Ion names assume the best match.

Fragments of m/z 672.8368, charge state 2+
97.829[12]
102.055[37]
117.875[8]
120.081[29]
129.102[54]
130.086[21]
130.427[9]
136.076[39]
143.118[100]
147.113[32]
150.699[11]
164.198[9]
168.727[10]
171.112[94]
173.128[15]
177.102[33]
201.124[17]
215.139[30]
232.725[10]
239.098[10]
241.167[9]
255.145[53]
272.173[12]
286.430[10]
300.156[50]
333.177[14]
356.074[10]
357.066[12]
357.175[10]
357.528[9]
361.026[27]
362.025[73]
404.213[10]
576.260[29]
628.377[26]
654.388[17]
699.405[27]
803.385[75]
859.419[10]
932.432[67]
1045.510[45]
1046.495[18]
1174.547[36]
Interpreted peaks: 102.06: imm. E | 129.10: y1-18 | 130.09: y1-17 | 143.12: a2 | 147.11: y1 | 171.11: b2 | 300.16: b3 | 333.18: y3 | 357.18: int. LEN | 404.21: y4 | 576.26: y5 | 803.39: y7 | 932.43: y8 | 1045.51: y9 | 1174.55: y10
Possible identities:
1) GIELENID[Carbamidomethyl]AADK, probability 90%
PTMs: carbamidomethylation on D8
Formula: C56H93N15O23
Monoisotopic mass: 1343.6569 Da
Error: +1.6 ppm
Share of listed intensity explained: 55%
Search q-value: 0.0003

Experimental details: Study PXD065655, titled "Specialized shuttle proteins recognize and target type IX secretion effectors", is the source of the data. Source species: Flavobacterium johnsoniae. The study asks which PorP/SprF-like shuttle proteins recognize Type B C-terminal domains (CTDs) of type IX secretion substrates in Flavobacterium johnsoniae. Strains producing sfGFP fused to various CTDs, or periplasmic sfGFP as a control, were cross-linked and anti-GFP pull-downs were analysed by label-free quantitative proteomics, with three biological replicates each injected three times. Recorded for this sample: strain: CJ1827 (streptomycin-resistant derivative of ATCC 17061); material: cell lysate; medium: Casitone Yeast Extract (CYE); extract: anti-GFP co-immunoprecipitation after DSSO cross-linking. Proteolysis: trypsin. Measurements were performed with Q Exactive Plus as the instrument. Fragment peaks have been charge-reduced to 1+ wherever their charge could be determined.